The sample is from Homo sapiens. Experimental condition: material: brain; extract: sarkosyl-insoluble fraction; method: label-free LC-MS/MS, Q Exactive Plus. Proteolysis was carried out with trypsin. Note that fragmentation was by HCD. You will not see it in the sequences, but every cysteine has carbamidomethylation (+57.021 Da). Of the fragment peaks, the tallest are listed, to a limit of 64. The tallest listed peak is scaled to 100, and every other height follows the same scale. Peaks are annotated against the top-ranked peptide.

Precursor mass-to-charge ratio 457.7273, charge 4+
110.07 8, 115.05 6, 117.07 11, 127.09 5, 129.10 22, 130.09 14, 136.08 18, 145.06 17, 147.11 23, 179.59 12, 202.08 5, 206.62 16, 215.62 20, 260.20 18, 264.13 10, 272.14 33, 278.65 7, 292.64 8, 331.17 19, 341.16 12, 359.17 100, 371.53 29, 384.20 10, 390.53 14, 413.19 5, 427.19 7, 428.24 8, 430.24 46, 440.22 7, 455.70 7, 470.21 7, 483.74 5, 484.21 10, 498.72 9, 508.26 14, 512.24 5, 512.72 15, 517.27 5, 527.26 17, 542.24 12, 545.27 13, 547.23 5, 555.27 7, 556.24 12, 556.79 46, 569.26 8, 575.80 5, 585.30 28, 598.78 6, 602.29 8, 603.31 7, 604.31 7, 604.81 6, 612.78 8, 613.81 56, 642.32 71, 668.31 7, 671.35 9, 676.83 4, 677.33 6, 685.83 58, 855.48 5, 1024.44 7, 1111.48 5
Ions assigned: 147.11 y1; 260.20 y2; 855.48 y7; 508.26 y8(2+); 556.79 y9(2+); 371.53 y9(3+); 585.30 y10(2+); 390.53 y10(3+); 613.81 y11(2+); 642.32 y12(2+); 685.83 y13(2+); 272.14 b2; 359.17 b3; 545.27 b5; 602.29 b6; 129.10 y1-18; 130.09 y1-17; 604.81 y11-18(2+); 676.83 y13-18(2+); 677.33 y13-17(2+); 341.16 b3-18; 440.22 b4-18; 527.26 b5-18; 264.13 b5-18(2+); 292.64 b6-18(2+); 331.17 a3; 517.27 a5; 115.05 internal GG; 117.07 internal SG-28; 145.06 internal SG; 202.08 internal SGG; 110.07 Imm-H
Proposed peptide: RDSVSGGGPCTNRSHIK [99%]
Explained intensity: 69%; Cleavages seen: 11 of 16; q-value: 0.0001; From protein: Glutamate receptor ionotropic, NMDA 2B (GRIN2B, Q13224); Order not fixed by the main ion series: R1-D2, T11-H15